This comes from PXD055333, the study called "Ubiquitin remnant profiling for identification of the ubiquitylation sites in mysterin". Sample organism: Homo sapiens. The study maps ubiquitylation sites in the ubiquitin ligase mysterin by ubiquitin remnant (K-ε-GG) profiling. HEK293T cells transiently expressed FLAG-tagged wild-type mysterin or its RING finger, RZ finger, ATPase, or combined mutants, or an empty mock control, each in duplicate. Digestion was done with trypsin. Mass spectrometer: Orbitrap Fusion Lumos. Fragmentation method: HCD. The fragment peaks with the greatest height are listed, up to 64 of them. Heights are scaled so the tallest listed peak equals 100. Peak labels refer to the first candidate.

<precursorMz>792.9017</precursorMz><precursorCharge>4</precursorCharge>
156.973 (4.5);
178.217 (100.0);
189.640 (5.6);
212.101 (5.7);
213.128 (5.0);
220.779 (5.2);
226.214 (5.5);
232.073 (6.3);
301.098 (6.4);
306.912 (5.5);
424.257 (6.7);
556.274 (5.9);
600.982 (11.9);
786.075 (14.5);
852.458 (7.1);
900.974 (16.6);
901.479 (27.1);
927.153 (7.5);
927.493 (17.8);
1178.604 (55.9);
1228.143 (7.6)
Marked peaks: 852.458 is y15^2, 900.974 is y16^2 +P, 600.982 is y16^3, 1178.604 is y20^2, 786.075 is y20^3, 1228.143 is y21^2 +V, 927.153 is y25^3, 232.073 is b2 +AC(cam), 301.098 is b3-H2O, 212.101 is internal PN, 424.257 is internal PGGLV, 556.274 is internal PSEK(gg), 901.479 is y16^2 M+1, 927.493 is y25^3 M+1
Matches:
- AC(cam)SAPGGLVPSEK(gg)PPMMPQAQPAIPRPNR (weak)